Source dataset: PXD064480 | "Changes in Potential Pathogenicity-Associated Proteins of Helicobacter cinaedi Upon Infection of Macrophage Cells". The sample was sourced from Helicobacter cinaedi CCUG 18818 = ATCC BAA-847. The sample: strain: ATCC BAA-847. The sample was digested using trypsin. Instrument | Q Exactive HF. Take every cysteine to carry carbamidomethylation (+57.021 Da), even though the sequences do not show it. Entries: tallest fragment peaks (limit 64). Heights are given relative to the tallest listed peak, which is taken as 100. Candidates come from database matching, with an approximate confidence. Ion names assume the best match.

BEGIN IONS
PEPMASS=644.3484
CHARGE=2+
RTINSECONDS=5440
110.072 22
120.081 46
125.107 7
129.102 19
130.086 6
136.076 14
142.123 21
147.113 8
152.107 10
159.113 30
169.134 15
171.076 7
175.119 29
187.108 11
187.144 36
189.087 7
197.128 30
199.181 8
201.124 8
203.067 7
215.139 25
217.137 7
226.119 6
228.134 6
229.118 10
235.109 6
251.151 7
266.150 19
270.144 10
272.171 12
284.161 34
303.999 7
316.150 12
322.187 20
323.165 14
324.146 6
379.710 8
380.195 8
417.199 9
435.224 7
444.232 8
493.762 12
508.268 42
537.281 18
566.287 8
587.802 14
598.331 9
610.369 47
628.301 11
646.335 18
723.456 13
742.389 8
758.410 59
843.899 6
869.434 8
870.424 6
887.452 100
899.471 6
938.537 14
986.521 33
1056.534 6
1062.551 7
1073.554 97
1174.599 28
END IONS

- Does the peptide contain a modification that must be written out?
  Nope.

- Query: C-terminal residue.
  Arginine, symbol R.

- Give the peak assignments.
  {"y_1": 175.12, "y_2": 322.19, "y_3": 508.27, "y_5": 758.41, "y_5^2+": 379.71, "y_6": 887.45, "y_6^2+": 444.23, "y_7": 986.52, "y_7^2+": 493.76, "y_8": 1073.55, "y_8^2+": 537.28, "y_9": 1174.60, "y_9^2+": 587.80, "b_2": 215.14, "y_4-NH3": 628.30, "y_6-H2O": 869.43, "y_6-NH3": 870.42, "y_6-H2O^2+": 435.22, "y_8-NH3": 1056.53, "b_2-H2O": 197.13, "b_3-H2O": 284.16, "a_2": 187.14, "internal SV-CO": 159.11, "internal TS-H2O": 171.08, "internal SV": 187.11, "internal TS": 189.09, "internal VE-CO": 201.12, "internal VE": 229.12, "internal IH": 251.15, "internal SVE": 316.15, "internal HW": 324.15, "internal EIH": 380.20, "internal TSVE": 417.20, "H immonium": 110.07, "F immonium": 120.08}

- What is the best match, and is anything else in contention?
  LTSVEIHWFR (secure, 99%)

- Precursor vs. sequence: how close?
  m/z (calc) = 644.3459; error = +4.0 ppm.

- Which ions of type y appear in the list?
  y1, y2, y3, y5, y6, y7, y8 and y9.

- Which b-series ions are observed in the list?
  b2.

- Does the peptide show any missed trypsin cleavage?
  Missed cleavages: none.